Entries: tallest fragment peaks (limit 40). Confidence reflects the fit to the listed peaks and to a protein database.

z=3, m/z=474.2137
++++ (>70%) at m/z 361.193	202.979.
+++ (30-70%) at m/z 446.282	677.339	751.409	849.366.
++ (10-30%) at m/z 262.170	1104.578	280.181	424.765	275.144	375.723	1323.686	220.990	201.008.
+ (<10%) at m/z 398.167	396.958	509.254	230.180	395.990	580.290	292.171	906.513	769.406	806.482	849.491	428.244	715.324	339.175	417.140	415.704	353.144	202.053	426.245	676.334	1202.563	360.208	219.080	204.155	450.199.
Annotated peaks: 219.08 b2; 262.17 y2-H2O; 280.18 y2; 339.18 y7++; 417.14 b4-H3PO4; 509.25 y5; 580.29 y6; 677.34 y7; 906.51 y9; 1104.58 y11-H3PO4; 1202.56 y11
Interpretation: AM[+15.9949]DT[+79.9663]PK[+4.0251]PAGGDEK[+4.0251] (prob. 99%)
Modifications: oxidation on M2, phosphorylation on T4, a SILAC label on K6 and a SILAC label on K13 | Elemental formula: C54H82[2H]8N15O25PS | Theoretical neutral mass: 1419.6193 Da | Share of listed intensity explained: 20% | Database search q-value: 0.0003 | Protein: Proliferation marker protein Ki-67 (MKI67, P46013) | Position in protein: 2265-2277 | Organism: Homo sapiens | Observed mass: 1419.619 Da | Residues the ladder does not order: A1-M2, D3-T4, P5-K6, G9-D11, E12-K13

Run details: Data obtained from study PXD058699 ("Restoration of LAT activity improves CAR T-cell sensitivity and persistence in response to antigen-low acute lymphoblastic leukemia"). In terms of species, the sample is from Homo sapiens. The enzyme used for digestion was trypsin. The data come from Q Exactive HF-X. Fragment peaks have been charge-reduced to 1+ wherever their charge could be determined.